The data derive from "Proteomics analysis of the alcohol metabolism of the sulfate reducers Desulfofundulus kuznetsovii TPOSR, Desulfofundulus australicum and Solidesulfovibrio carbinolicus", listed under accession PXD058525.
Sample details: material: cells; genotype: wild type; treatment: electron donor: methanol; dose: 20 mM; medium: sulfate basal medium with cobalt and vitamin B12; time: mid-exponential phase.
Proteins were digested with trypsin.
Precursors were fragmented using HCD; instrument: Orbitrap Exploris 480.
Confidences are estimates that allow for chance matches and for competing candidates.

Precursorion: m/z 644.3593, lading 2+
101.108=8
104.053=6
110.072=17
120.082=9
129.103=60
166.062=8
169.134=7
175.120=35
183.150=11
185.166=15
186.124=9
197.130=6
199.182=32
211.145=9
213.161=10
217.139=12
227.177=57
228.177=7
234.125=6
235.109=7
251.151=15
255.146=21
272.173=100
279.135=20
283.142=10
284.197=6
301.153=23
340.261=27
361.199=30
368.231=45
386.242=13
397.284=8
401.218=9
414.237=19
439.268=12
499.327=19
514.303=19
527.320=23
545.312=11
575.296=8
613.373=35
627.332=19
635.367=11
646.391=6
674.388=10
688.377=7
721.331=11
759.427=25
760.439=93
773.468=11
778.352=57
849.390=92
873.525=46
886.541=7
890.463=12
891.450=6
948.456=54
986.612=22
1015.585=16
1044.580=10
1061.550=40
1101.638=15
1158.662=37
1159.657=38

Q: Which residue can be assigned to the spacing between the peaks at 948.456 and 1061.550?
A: Delta = 113.094; match: leucine or isoleucine (L/I) (residue mass 113.084).

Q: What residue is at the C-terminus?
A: That is arginine (R).

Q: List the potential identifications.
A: ILLVAGGWSSER
Probability: 99%
Other candidates: none

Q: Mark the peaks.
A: y1 at 175.12, y6 at 721.33, y7 at 778.35, y8 at 849.39, y9 at 948.46, y10 at 1061.55, b2 at 227.18, b3 at 340.26, a2 at 199.18, int LVA at 284.20, int LLVA at 397.28
Probable second peptide in the scan: KGDLLFVIEPR [z=2] - b2 at 186.12, y2 at 272.17, b3 at 301.15, y3 at 401.22, b4 at 414.24, y4 at 514.30, b5 at 527.32, y5 at 613.37, b6 at 674.39, y6 at 760.44, y7 at 873.53, b8 at 886.54, y8 at 986.61, b9 at 1015.59, y9 at 1101.64, y10 at 1158.66